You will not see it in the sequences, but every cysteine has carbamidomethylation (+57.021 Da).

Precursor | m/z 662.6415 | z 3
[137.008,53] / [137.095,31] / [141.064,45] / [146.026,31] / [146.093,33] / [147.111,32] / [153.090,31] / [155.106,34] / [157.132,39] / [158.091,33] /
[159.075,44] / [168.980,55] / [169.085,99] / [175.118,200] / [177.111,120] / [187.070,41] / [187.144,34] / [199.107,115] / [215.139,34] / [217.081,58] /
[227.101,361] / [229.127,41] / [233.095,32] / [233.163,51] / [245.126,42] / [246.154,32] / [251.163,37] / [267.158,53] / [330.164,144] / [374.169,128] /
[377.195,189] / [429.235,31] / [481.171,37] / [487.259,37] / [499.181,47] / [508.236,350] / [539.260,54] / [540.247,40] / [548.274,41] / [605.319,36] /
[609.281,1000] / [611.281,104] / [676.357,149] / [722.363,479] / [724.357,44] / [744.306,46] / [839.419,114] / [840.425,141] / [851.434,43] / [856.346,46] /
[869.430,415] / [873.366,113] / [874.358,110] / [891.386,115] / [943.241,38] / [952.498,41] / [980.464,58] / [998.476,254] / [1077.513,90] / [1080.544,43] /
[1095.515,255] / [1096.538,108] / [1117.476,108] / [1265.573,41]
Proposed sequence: ADGNGTIDFPEFLTMMAR - 99%
Calculated monoisotopic mass: 1984.9023 Da | Explained intensity: 75% | Bonds covered: 11 of 17 | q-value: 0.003
Marked peaks:
[137.008,53] [?] / [137.095,31] [?] / [141.064,45] [?] / [146.026,31] [?] / [146.093,33] [?] / [147.111,32] [?] / [153.090,31] [?] / [155.106,34] [?] / [157.132,39] [?] / [158.091,33] [y1-NH3] /
[159.075,44] [a2] / [168.980,55] [?] / [169.085,99] [?] / [175.118,200] [y1] / [177.111,120] [?] / [187.070,41] [b2] / [187.144,34] [int TI-CO] / [199.107,115] [int PE-CO] / [215.139,34] [int TI] / [217.081,58] [?] /
[227.101,361] [int PE] / [229.127,41] [y2-NH3] / [233.095,32] [int TM] / [233.163,51] [?] / [245.126,42] [int FP] / [246.154,32] [y2] / [251.163,37] [?] / [267.158,53] [?] / [330.164,144] [int TID] / [374.169,128] [int FPE] /
[377.195,189] [y3] / [429.235,31] [?] / [481.171,37] [?] / [487.259,37] [?] / [499.181,47] [b6-NH3] / [508.236,350] [y4] / [539.260,54] [y9-H2O 2+] / [540.247,40] [?] / [548.274,41] [y9 2+] / [605.319,36] [?] /
[609.281,1000] [y5] / [611.281,104] [b7-H2O] / [676.357,149] [?] / [722.363,479] [y6] / [724.357,44] [?] / [744.306,46] [b8] / [839.419,114] [?] / [840.425,141] [?] / [851.434,43] [y7-H2O] / [856.346,46] [?] /
[869.430,415] [y7] / [873.366,113] [b9-H2O] / [874.358,110] [b9-NH3] / [891.386,115] [b9] / [943.241,38] [?] / [952.498,41] [?] / [980.464,58] [y8-H2O] / [998.476,254] [y8] / [1077.513,90] [y9-H2O] / [1080.544,43] [?] /
[1095.515,255] [y9] / [1096.538,108] [?] / [1117.476,108] [b11] / [1265.573,41] [?]

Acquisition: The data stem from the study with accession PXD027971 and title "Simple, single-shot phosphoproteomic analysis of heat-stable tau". Species listed for the study: Macaca mulatta and Rattus norvegicus. The sample: material: dorsolateral prefrontal cortex; time: 19.5 years of age; age group: aged, low tau phosphorylation; extract: heat-stable fraction, total lysate (unenriched). Digestion of the proteins employed trypsin. MS/MS acquired on Q Exactive.